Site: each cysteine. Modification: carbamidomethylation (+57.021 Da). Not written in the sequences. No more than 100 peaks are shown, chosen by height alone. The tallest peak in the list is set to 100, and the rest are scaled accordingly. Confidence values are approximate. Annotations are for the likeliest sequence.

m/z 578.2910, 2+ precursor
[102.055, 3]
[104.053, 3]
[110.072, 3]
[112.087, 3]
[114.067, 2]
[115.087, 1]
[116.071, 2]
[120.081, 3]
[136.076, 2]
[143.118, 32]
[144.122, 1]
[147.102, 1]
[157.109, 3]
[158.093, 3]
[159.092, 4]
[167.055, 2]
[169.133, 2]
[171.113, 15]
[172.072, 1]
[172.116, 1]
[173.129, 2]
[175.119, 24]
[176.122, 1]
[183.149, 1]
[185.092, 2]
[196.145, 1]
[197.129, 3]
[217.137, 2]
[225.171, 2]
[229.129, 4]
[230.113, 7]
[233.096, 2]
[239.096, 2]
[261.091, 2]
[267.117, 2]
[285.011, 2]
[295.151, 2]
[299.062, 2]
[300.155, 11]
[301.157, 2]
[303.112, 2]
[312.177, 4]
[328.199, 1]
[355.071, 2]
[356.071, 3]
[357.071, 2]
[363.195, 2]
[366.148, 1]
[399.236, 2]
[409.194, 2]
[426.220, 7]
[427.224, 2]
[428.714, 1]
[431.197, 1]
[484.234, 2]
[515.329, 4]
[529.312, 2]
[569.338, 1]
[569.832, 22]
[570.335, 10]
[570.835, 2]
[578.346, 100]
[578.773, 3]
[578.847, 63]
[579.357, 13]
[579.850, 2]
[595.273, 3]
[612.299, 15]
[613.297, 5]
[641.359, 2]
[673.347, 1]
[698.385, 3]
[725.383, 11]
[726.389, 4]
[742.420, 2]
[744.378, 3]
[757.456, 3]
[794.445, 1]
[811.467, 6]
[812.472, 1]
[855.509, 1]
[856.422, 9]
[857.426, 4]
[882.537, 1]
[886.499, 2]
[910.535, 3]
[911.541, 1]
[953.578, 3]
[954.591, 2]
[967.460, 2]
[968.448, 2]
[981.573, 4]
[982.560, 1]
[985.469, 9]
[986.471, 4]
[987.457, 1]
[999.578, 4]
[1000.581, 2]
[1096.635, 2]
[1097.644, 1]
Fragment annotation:
102.055  immonium E
104.053  immonium M
110.072  immonium H
112.087  immonium R-NH3
143.118  a2
144.122  a2 isotope
157.109  y1-H2O
158.093  y1-NH3
159.092  immonium W
171.113  b2
172.116  b2 isotope
175.119  y1
176.122  y1 isotope
233.096  EM-CO internal
261.091  EM internal
295.151  y2-NH3
300.155  b3
301.157  b3 isotope
312.177  y2
363.195  y5++
409.194  y3-NH3
426.220  y3
427.224  y3 isotope
428.714  y6++
431.197  b4
484.234  y7-H2O++
595.273  y4-NH3
612.299  y4
613.297  y4 isotope
725.383  y5
726.389  y5 isotope
856.422  y6
857.426  y6 isotope
967.460  y7-H2O
968.448  y7-NH3
985.469  y7
986.471  y7 isotope
ID: GIEMLWNHR
Certainty: high
PTMs: none | Calculated monoisotopic mass: 1154.5655 Da | Matched intensity: 38% | Backbone bonds with an ion: 7 of 8 | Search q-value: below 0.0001 | Precursor neutral mass: 1154.567 Da | Order taken from the database: G1-I2
Probable second peptide in the scan: RLELEGLVAR, 2+, precursor 578.35. Ions: b3 399.236, y5 515.329, b5 641.359, b6 698.385, y7 757.456, b7 811.467, y8 886.499, b8 910.535, b9 981.573, y9 999.578

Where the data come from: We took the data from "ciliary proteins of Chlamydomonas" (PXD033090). The sample is from Chlamydomonas reinhardtii. Recorded for this sample: strain: 21gr (CC-1690, mt+); genotype: wild type; material: cilia. Peptides were produced with trypsin as the protease. Acquisition details: instrument Q Exactive HF, fragmentation HCD.